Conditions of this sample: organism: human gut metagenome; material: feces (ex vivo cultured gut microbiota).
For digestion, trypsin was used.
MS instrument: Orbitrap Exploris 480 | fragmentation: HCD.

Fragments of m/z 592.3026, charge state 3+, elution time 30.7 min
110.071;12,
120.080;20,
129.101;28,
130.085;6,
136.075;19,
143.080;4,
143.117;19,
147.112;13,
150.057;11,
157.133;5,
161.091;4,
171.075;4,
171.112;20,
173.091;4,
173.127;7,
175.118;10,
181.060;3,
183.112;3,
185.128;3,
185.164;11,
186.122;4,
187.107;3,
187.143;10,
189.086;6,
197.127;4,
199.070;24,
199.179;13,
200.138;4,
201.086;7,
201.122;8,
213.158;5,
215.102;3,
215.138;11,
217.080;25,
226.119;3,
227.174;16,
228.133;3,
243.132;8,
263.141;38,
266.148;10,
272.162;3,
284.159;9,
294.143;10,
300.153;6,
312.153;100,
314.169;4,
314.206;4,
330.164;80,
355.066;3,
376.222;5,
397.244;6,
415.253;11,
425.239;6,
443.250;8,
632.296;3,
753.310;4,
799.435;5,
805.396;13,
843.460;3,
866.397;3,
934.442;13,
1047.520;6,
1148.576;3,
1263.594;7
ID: VAELVDTLEGDEKTGAK, 0.90
Chemical formula: C75H127N19O30; Mass error: -7.7 ppm; Bonds covered: 9 of 16; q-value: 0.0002; Observed mass: 1773.886 Da
Fragment annotation:
y1: 147.112
y4: 376.222
y8: 805.396
y9: 934.442
y10: 1047.520
y11: 1148.576
y12: 1263.594
y12(2+): 632.296
b2: 171.112
b3: 300.153
y1-H2O: 129.101
y1-NH3: 130.085
y2-H2O: 200.138
y2-NH3: 201.122
a2: 143.117
a3: 272.162